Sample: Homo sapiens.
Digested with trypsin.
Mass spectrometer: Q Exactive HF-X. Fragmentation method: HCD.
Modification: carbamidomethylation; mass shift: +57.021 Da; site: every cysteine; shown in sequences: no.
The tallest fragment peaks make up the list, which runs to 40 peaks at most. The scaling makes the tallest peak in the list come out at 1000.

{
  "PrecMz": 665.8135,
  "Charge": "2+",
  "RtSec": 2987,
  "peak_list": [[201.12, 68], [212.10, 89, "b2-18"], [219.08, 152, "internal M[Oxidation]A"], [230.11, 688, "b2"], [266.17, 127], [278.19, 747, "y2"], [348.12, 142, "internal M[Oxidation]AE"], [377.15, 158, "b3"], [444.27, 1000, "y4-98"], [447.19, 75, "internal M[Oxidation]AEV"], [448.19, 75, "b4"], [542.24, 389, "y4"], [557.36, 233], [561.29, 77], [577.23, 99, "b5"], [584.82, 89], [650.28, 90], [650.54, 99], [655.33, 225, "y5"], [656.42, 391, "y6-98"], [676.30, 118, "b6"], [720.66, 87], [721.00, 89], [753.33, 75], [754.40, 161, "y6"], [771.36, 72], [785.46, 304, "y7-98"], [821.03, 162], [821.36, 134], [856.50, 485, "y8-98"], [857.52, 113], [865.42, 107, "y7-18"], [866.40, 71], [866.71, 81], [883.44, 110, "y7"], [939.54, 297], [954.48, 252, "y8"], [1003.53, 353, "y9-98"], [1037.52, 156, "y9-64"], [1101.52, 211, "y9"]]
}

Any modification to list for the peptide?
Yes; oxidation on M3, phosphorylation on S9 and a heavy SILAC label on R11.

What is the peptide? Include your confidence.
1. TQM[Oxidation]AEVLPS[Phospho]PR[Label:13C(6)] - 99%

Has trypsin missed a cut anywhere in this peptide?
No site was missed.